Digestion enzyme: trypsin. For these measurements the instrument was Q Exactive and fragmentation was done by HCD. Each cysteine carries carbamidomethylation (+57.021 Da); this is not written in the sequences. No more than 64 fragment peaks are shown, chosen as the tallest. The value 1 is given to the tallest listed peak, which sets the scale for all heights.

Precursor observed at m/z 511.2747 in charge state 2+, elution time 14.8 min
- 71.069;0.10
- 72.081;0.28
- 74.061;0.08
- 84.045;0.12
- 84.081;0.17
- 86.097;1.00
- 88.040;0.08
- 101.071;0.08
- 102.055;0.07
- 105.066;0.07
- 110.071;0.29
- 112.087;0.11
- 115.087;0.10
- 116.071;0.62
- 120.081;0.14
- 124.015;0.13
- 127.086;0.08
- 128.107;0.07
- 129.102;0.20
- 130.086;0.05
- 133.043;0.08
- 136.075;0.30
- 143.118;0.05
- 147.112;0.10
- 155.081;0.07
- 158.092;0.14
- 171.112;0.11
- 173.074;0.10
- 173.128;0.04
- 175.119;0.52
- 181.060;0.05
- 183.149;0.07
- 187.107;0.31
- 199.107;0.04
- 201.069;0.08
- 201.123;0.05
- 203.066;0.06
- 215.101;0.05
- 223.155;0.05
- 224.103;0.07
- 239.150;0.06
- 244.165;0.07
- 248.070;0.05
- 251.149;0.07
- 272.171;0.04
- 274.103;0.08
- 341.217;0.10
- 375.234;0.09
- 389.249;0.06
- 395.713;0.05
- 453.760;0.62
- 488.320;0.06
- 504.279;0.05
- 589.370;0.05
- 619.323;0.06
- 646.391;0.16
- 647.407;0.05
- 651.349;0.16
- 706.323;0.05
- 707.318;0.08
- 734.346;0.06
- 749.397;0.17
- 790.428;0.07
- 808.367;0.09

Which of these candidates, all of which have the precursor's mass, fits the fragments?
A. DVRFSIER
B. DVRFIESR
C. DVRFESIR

C. b and y ions matched: 5 for A, 5 for B and 7 for C.

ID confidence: 99%
Ions assigned:
mz,ion
86.097,imm. L/I
453.760,y7^2
175.119,y1
187.107,a2
72.081,imm. V
651.349,y5
120.081,imm. F
158.092,y1-NH3
84.045,imm. E-H2O
112.087,imm. R-NH3
375.234,y3
88.040,a1
102.055,imm. E
734.346,b6
201.123,int. SI
504.279,y4
395.713,y6-NH3^2
215.101,b2
173.128,int. SI-CO